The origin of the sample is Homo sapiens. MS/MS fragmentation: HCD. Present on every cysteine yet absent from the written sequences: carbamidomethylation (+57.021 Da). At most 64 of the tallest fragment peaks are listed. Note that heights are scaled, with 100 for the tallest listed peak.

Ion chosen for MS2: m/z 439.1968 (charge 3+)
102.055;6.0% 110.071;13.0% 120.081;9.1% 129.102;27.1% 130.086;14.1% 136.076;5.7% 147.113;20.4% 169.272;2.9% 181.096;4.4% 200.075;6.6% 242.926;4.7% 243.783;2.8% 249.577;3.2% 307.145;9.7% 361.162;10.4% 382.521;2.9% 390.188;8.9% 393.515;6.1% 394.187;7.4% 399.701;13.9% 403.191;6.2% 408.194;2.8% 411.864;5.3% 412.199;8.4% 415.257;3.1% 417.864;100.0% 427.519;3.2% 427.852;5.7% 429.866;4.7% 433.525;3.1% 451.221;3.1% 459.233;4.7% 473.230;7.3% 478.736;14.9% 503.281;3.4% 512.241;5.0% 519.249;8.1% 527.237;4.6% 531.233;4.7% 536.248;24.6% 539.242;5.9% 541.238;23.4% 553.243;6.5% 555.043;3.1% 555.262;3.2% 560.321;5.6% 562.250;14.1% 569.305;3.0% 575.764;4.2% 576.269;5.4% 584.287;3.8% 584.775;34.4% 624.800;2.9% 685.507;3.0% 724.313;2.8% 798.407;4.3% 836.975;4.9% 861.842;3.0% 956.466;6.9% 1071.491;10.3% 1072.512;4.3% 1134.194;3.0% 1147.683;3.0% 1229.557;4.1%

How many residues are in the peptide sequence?
Number of residues: 11.

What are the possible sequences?
M[+15.9949]PDGTSRFTCK - 0.99

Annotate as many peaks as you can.
147.11 (y1 +K); 307.15 (y2 +C); 408.19 (y3 +T); 555.26 (y4 +F); 399.70 (y6++ +SR); 956.47 (y8 +GT); 478.74 (y8++); 1071.49 (y9 +D); 536.25 (y9++); 584.78 (y10++ +P); 390.19 (y10+++); 129.10 (y1-H2O); 130.09 (y1-NH3); 575.76 (y10-H2O++); 576.27 (y10-NH3++); 181.10 (b2-CH4SO); 417.86 (precursor-CH4SO+++); 433.53 (precursor-NH3+++); 120.08 (imm F)